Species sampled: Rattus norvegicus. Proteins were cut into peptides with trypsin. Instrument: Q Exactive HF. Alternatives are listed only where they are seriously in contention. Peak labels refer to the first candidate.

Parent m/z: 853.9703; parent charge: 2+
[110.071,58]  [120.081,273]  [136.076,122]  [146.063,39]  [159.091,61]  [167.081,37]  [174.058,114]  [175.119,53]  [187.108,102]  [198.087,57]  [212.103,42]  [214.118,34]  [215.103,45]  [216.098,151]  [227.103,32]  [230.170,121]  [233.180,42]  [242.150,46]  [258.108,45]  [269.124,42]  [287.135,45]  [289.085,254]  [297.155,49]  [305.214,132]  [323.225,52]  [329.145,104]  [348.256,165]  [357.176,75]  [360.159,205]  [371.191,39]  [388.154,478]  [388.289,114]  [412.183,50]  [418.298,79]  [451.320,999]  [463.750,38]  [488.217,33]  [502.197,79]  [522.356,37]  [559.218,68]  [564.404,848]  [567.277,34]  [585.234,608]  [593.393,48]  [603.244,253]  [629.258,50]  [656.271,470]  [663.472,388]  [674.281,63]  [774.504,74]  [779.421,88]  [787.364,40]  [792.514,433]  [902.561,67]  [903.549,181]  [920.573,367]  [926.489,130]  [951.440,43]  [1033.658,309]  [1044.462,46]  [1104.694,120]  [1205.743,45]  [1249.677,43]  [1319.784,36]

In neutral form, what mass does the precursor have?
Mass (neutral) 1705.926 Da, computed as (m/z − 1.00728) × 2.

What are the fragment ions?
146.063 -> a1+, 174.058 -> b1+, 187.108 -> internal DV-CO, 198.087 -> internal NT-H2O, 214.118 -> internal VN, 215.103 -> internal DV, 216.098 -> internal NT, 242.150 -> internal LQ, 258.108 -> internal QE, 269.124 -> internal NTA-H2O, 287.135 -> internal NTA, 289.085 -> b2+, 305.214 -> whole tag, 329.145 -> internal DVN, 357.176 -> internal QEV, 360.159 -> a3+, 371.191 -> internal LQE, 388.154 -> b3+, 451.320 -> y1+, 502.197 -> b4+, 564.404 -> y2+, 585.234 -> b5-H2O+, 603.244 -> b5+, 656.271 -> b6-H2O+, 663.472 -> y3+, 674.281 -> b6+, 774.504 -> y4-H2O+, 787.364 -> b7+, 792.514 -> y4+, 902.561 -> y5-H2O+, 903.549 -> y5-NH3+, 920.573 -> y5+, 1033.658 -> y6+, 1044.462 -> b9+, 1104.694 -> y7+, 1205.743 -> y8+, 1319.784 -> y9+

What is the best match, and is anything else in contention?
[Acetyl]-MDVNTALQEVLK[TMTpro] - near certain, 99%

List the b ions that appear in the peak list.
b1, b2, b3, b4, b5, b6, b7 and b9.

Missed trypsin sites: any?
Count: 0.

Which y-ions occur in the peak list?
y1, y2, y3, y4, y5, y6, y7, y8 and y9.